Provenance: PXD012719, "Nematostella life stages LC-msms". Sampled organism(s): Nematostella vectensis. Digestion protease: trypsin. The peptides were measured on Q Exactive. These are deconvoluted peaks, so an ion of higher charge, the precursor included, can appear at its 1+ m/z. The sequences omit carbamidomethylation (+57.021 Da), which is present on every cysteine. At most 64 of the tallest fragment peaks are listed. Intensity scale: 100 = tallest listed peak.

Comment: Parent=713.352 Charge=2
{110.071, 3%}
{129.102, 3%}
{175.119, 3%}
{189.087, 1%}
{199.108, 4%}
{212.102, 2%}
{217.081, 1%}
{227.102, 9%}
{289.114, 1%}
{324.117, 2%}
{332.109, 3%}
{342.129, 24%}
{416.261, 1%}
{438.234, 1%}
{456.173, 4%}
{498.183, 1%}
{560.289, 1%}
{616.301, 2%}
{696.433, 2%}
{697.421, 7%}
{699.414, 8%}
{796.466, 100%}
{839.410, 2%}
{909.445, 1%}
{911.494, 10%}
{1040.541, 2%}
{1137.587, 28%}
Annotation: y1 (175.119), y4 (416.261), y7 (699.414), y8 (796.466), y9 (911.494), y10 (1040.541), y11 (1137.587), b3 (289.114), y11-18(2+) (560.289), b5-17 (498.183), internal PE-28 (199.108), internal NP (212.102), internal PE (227.102), internal PED-18 (324.117), internal PED (342.129), internal NPED (456.173)
Potential peptides: {"SSNPEDPPSVVAAR": "99%"}
Molecular formula: C59H96N18O23
Calculated mass: 1424.6896 Da
Protein's organism: Nematostella vectensis